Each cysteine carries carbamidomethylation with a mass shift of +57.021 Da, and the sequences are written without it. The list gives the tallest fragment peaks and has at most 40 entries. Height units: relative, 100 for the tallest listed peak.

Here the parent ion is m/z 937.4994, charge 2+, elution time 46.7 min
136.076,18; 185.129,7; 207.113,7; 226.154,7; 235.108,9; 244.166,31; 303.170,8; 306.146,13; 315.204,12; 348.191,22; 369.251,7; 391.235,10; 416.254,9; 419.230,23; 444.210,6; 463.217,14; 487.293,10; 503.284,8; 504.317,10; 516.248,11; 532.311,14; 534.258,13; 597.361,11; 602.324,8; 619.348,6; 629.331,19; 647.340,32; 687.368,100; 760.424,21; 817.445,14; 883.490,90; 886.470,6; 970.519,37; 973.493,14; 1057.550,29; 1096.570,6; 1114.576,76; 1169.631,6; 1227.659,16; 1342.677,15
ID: LAYALDLGSSPVPSSTAPK
Certainty: almost certain, 99%
Competing matches: -
Modifications: none
Elemental formula: C84H136N20O28
Share of listed intensity explained: 91%
Bond coverage: 14 of 18
Source protein: Rabenosyn-5 (RBSN, Q9H1K0)
Residues: 569-587
Taxon: Homo sapiens
Observed mass: 1872.984 Da
Residues the ladder does not order: L1-A2, P11-V12, P13-S14, P18-K19
Identified fragments:
136.076,immonium Y
185.129,b2
207.113,int. AY-CO
226.154,y2-H2O
235.108,int. AY
244.166,y2
306.146,int. AYA
315.204,y3
348.191,b3
391.235,a4
416.254,y4
419.230,b4
444.210,int. PSSTA
463.217,int. YALD
503.284,y5
504.317,a5
532.311,b5
619.348,a6
629.331,b6-H2O
647.340,b6
687.368,y7
760.424,b7
817.445,b8
883.490,y9
886.470,b9-H2O
970.519,y10
973.493,b10-H2O
1057.550,y11
1096.570,y12-H2O
1114.576,y12
1169.631,b12-H2O
1227.659,y13
1342.677,y14

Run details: Material from Homo sapiens was analysed. The fragments were produced by HCD.